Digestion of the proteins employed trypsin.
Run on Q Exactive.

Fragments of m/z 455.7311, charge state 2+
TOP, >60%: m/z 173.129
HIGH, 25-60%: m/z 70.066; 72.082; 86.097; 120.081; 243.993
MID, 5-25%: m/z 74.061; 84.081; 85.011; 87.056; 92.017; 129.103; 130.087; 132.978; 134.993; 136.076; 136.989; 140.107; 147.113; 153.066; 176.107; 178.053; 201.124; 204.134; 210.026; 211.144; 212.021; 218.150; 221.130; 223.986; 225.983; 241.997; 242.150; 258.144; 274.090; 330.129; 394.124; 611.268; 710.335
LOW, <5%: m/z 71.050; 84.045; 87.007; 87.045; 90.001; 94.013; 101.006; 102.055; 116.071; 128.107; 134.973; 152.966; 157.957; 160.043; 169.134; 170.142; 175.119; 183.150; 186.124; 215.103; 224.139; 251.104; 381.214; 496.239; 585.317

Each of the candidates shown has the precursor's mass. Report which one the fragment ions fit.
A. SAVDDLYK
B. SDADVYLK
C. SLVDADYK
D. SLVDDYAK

Best fit: D

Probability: 0.99
Marked peaks: 72.082 [V immonium], 84.081 [K-NH3 immonium], 86.097 [L/I immonium], 129.103 [y1-H2O], 130.087 [y1-NH3], 136.076 [Y immonium], 147.113 [y1], 173.129 [a2], 201.124 [b2], 218.150 [y2], 330.129 [int. VDD], 381.214 [y3], 394.124 [int. DDY], 496.239 [y4], 611.268 [y5], 710.335 [y6]